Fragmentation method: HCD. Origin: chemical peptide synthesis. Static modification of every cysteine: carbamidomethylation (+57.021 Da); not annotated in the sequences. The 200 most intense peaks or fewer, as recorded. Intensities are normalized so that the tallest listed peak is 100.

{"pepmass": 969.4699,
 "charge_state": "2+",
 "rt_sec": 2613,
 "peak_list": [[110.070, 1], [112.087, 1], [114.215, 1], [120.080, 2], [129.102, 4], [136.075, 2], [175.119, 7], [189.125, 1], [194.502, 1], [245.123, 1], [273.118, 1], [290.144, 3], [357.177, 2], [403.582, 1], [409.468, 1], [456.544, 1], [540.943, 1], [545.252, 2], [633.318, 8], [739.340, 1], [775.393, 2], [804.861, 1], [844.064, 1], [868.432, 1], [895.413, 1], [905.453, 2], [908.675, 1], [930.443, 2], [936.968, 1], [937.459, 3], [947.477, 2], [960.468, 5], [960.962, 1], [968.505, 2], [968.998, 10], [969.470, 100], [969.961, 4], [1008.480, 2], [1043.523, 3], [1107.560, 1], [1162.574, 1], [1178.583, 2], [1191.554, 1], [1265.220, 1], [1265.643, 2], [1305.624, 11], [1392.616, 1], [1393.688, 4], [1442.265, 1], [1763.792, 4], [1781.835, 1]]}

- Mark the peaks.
  175.119 [y1], 290.144 [y2], 633.318 [y5], 895.413 [y7], 1008.480 [y8], 1107.560 [y9], 1178.583 [y10], 1265.643 [y11], 1393.688 [y13], 775.393 [y14++], 868.432 [y16++], 545.252 [b5], 930.443 [b10], 1043.523 [b11], 1305.624 [b13], 1763.792 [b17], 273.118 [y2-NH3], 960.468 [parent-H2O++], 969.470 [parent++], 112.087 [imm. R-NH3], 120.080 [imm. F], 960.962 [parent-H2O++ iso1]

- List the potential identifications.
    MAGERGASAVLFDITEDR - 0.99

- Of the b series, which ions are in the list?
  b5, b10, b11, b13 and b17.

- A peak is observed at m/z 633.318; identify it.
  What appears at m/z 633.318 is y5, namely the last 5 residues (ITEDR), charge 1+.

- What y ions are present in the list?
  y1, y2, y5, y7, y8, y9, y10, y11, y13, y14 and y16.